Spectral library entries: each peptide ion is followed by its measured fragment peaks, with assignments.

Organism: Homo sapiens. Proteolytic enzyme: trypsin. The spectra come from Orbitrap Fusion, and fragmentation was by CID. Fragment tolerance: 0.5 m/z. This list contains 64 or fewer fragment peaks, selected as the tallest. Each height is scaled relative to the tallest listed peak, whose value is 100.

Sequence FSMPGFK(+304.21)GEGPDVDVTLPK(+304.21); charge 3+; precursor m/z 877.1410
[451.3]=5 (y1+)
[547.7]=8
[548.4]=100 (y2+)
[549.4]=17 (y2+ iso1)
[595.5]=6
[659.4]=9
[661.4]=11 (y3+)
[670.5]=4
[673.1]=4 (y10++)
[702.6]=10
[744.8]=5
[752.0]=9
[755.7]=63 (y16+++)
[756.5]=4
[762.5]=23 (y4+)
[763.6]=9 (y4+ iso1)
[766.3]=6
[772.6]=11
[778.1]=4 (b12++)
[793.6]=5
[799.4]=12 (y17+++)
[818.3]=5
[819.2]=5
[827.7]=12 (b13++)
[828.5]=5
[838.2]=4
[852.3]=6
[856.2]=13
[859.2]=9
[859.8]=4
[861.6]=11 (y5+)
[862.6]=6 (y5+ iso1)
[865.4]=7
[868.9]=6
[893.7]=5
[902.2]=4
[916.6]=4
[920.5]=6
[925.7]=14 (b15-H2O++)
[934.5]=10 (b15++)
[935.1]=15
[950.2]=5
[959.3]=5
[967.3]=6
[968.1]=6
[976.0]=9 (b16-H2O++)
[976.6]=19 (y6+)
[977.5]=8 (y6+ iso1)
[982.3]=7 (y13++)
[985.0]=7 (b16++)
[985.7]=9
[1019.6]=5
[1023.7]=11
[1027.4]=4
[1028.1]=4
[1032.8]=51 (b17-H2O++)
[1033.6]=16
[1041.8]=57 (b17++)
[1042.6]=19
[1076.8]=5
[1099.5]=5 (b7+)
[1133.1]=6
[1237.9]=4
[1285.7]=5 (b9+)
ID confidence: 0.99

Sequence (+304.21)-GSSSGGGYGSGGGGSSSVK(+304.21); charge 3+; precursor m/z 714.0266
[450.3]=6
[451.4]=76 (y1+)
[452.4]=9 (y1+ iso1)
[520.6]=5 (y9++)
[550.5]=24 (y2+)
[551.4]=7
[564.0]=4 (y10++)
[570.9]=3
[583.3]=3
[592.4]=7 (y11++)
[599.3]=3
[608.5]=4 (b12++)
[636.7]=6
[637.5]=17 (y3+)
[638.4]=3 (y3+ iso1)
[651.4]=3
[656.5]=6
[661.4]=4
[665.4]=11
[672.8]=10
[673.6]=9
[678.4]=3
[680.6]=5
[682.1]=97
[683.5]=4
[688.5]=3
[689.6]=4
[690.8]=5
[694.1]=6
[695.3]=7
[696.3]=23
[697.5]=8
[700.0]=17 (b15-H2O++)
[702.2]=59 (y13++)
[703.1]=4
[705.2]=28
[724.6]=12 (y4+)
[725.5]=4 (y4+ iso1)
[734.4]=6
[743.6]=23 (b16-H2O++)
[752.4]=7 (b16++)
[768.8]=4
[777.9]=21
[787.1]=31 (b17-H2O++)
[794.5]=5
[795.8]=6
[796.5]=6
[811.5]=4 (y5+)
[827.3]=10
[827.9]=11
[836.6]=100 (b18-H2O++)
[845.3]=7
[845.9]=8
[868.6]=3 (y6+)
[957.5]=13 (b8+)
[958.4]=3 (b8+ iso1)
[992.9]=4
[1014.5]=4 (b9+)
[1101.5]=5 (b10+)
[1252.7]=4
[1269.7]=4
[1270.7]=5
[1271.7]=6
[1272.7]=6
ID confidence: 0.99